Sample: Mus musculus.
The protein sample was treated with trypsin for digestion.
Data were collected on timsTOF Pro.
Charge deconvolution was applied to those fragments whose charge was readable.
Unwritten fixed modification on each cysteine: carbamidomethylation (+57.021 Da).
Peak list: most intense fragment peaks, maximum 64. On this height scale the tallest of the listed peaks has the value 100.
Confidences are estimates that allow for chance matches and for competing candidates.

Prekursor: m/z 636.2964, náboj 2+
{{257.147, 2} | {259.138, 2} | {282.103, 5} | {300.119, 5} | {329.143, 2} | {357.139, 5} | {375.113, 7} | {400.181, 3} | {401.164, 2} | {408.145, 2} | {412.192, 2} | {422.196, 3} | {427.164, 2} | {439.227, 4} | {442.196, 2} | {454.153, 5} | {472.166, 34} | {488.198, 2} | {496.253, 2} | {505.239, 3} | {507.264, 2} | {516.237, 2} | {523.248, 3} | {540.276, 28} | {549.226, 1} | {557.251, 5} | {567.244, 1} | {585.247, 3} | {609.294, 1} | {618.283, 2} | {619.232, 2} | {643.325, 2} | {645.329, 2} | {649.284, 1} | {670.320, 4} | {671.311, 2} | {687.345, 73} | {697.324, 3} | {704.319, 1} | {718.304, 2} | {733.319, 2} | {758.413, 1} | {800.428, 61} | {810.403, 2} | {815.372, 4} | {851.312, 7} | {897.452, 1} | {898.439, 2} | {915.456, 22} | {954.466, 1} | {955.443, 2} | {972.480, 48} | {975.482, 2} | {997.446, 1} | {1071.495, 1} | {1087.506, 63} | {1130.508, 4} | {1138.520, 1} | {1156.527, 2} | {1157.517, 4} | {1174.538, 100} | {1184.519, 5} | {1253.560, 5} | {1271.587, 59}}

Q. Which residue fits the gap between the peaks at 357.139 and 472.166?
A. The separation is 115.027, consistent with aspartate (D) at residue mass 115.027.

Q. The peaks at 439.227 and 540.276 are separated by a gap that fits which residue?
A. Peak-to-peak difference 101.049; matches threonine (T), residue mass 101.048.

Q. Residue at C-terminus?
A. That is arginine (R).

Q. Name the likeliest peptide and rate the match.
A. PSDGDIFTYTR
Match confidence: 99%

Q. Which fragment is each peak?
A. 259.138 [y2-17]; 282.103 [b3-18]; 300.119 [b3]; 329.143 [a4]; 357.139 [b4]; 375.113 [SDGD internal]; 401.164 [DGDI internal]; 422.196 [y3-17]; 439.227 [y3]; 454.153 [b5-18]; 472.166 [b5]; 523.248 [y4-17]; 540.276 [y4]; 557.251 [a6]; 567.244 [b6-18]; 585.247 [b6]; 670.320 [y5-17]; 687.345 [y5]; 800.428 [y6]; 897.452 [y7-18]; 898.439 [y7-17]; 915.456 [y7]; 954.466 [y8-18]; 955.443 [y8-17]; 972.480 [y8]; 1087.506 [y9]; 1156.527 [y10-18]; 1157.517 [y10-17]; 1174.538 [y10]; 1271.587 [parent]

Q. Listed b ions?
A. b3, b4, b5 and b6.

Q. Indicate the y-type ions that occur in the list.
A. y3, y4, y5, y6, y7, y8, y9 and y10.